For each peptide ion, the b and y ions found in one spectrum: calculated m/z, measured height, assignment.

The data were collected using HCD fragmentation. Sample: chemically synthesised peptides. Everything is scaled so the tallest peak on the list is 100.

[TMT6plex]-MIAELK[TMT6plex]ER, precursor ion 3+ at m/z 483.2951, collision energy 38
175.1190:100 y1
304.1616:7 y2
331.2133:2 y3 2+
361.2107:54 b1
387.7554:53 y4 2+
452.2767:4 y5 2+
474.2948:48 b2
487.7953:17 y6 2+
544.3373:34 y7 2+
545.3318:46 b3
572.8619:40 b6 2+
637.3831:43 b7 2+
661.4194:5 y3
674.3745:54 b4
774.5035:5 y4
787.4586:9 b5
903.5461:3 y5
974.5832:10 y6
1087.6672:5 y7

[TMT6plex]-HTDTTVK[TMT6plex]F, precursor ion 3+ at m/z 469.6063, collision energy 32
166.0863:10 y1
184.1182:5 b1 2+
234.6420:5 b2 2+
292.1555:47 b3 2+
342.6794:18 b4 2+
367.2291:18 b1
393.2032:5 b5 2+
468.2768:6 b2
523.3442:100 y2
583.3038:27 b3
621.3663:7 b7 2+
622.4125:37 y3
684.3514:13 b4
723.4603:17 y4
785.3991:22 b5
824.5079:8 y5

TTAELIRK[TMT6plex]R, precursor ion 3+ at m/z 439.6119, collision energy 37
175.1190:29 y1
203.1026:13 b2
344.7426:2 y3 2+
401.2846:7 y4 2+
457.8267:25 y5 2+
522.3480:28 y6 2+
532.3768:3 y2
557.8665:100 y7 2+
571.8584:3 b8 2+
608.3904:39 y8 2+

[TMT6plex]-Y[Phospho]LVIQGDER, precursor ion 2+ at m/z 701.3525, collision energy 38
175.1190:28 y1
304.1616:100 y2
419.1885:2 y3
473.1999:18 b1
476.2100:5 y4
586.2839:19 b2
604.2686:6 y5
685.3524:31 b3
717.3526:6 y6
798.4364:14 b4
816.4210:3 y7
926.4950:5 b5
929.5051:4 y8
983.5165:1 b6
1098.5433:9 b7
1227.5859:2 b8

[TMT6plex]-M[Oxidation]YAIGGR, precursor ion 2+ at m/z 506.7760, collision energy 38
175.1190:100 y1
232.1404:8 y2
289.1619:25 y3
377.2056:26 b1
402.2459:19 y4
473.2831:39 y5
540.2689:26 b2
611.3060:37 b3
636.3464:80 y6
724.3901:13 b4
781.4116:7 b5
838.4330:6 b6

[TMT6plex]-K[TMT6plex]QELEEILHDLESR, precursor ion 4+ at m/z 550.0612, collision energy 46
175.1190:15 y1
262.1510:37 y2
294.2177:3 b1 2+
358.2470:7 b2 2+
378.6854:12 y6 2+
391.1936:7 y3
422.7683:56 b3 2+
479.3103:28 b4 2+
504.2776:38 y4
543.8316:92 b5 2+
565.3223:1 b10 3+
587.4281:3 b1
608.3529:100 b6 2+
619.3046:40 y5
664.8950:13 b7 2+
715.4867:1 b2
721.4370:2 b8 2+
756.3635:20 y6
844.5293:3 b3
869.4476:6 y7
957.6133:2 b4
982.5316:1 y8
1086.6559:4 b5
1215.6985:5 b6

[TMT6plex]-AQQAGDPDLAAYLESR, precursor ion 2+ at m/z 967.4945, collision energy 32
175.1190:12 y1
262.1510:29 y2
301.2073:21 b1
429.2659:21 b2
557.3245:21 b3
628.3616:12 b4
685.3831:4 b5
800.4100:100 b6
809.4152:4 y7
922.4993:29 y8
1012.4897:17 b8
1134.5790:58 y10

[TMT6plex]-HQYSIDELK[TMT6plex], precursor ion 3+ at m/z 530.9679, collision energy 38
184.1182:3 b1 2+
245.1835:2 y2 2+
248.1475:49 b2 2+
329.6791:31 b3 2+
367.2291:61 b1
373.1952:52 b4 2+
376.2757:100 y1
429.7372:1 b5 2+
487.2507:24 b6 2+
489.3598:60 y2
495.2877:59 b2
551.7720:1 b7 2+
618.4024:35 y3
658.3510:18 b3
733.4293:61 y4
745.3831:29 b4
846.5134:9 y5
858.4671:3 b5
933.5454:6 y6
973.4941:6 b6
1102.5366:2 b7

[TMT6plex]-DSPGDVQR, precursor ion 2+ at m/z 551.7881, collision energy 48
175.1190:84 y1
303.1775:7 y2
345.1971:40 b1
402.2459:72 y3
432.2292:36 b2
517.2729:4 y4
586.3034:18 b4
671.3471:13 y6
701.3303:100 b5
758.3792:39 y7

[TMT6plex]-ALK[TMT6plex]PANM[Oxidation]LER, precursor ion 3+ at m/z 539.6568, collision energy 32
175.1190:100 y1
301.2073:14 b1
386.2783:86 b3 2+
414.2914:9 b2
417.2456:5 y3
470.3232:18 b5 2+
527.3447:55 b6 2+
600.8624:36 b7 2+
602.3395:9 y8 2+
657.4044:23 b8 2+
658.8815:9 y9 2+
721.9257:55 b9 2+
846.4138:18 y7

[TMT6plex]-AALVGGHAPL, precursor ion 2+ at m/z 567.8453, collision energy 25
229.1547:41 y2
300.1918:6 y3
417.7452:2 y9 2+
418.2530:53 b7 2+
453.7716:100 b8 2+
485.3285:1 b3
502.2979:2 b9 2+
584.3969:2 b4
698.4398:4 b6
835.4988:6 b7
906.5359:17 b8

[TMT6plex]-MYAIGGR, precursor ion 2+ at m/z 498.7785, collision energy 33
175.1190:85 y1
232.1404:6 y2
289.1619:18 y3
361.2107:60 b1
402.2459:13 y4
473.2831:27 y5
524.2740:41 b2
595.3112:100 b3
636.3464:49 y6
708.3952:49 b4
765.4167:25 b5
822.4381:24 b6

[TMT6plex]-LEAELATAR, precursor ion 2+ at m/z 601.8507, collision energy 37
175.1190:77 y1
246.1561:11 y2
343.2543:28 b1
347.2037:6 y3
418.2408:8 y4
472.2969:32 b2
531.3250:37 y5
543.3340:22 b3
660.3675:8 y6
672.3766:100 b4
731.4046:38 y7
785.4606:65 b5
856.4977:46 b6
860.4472:44 y8
957.5454:21 b7

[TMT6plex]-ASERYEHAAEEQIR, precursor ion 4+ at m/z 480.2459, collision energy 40
175.1190:25 y1
288.2030:8 y2
301.2073:4 b1
337.1952:19 b4 2+
368.1875:19 b7 3+
388.2393:4 b2
391.8665:2 b8 3+
416.2616:14 y3
418.7268:8 b5 2+
483.2481:100 b6 2+
517.2819:5 b3
545.3042:21 y4
551.7776:50 b7 2+
587.2961:9 b8 2+
622.8147:4 b9 2+
674.3468:24 y5
687.3360:3 b10 2+
745.3839:19 y6
751.8573:1 b11 2+
809.3844:2 y13 2+
816.4210:6 y7
965.4890:4 b6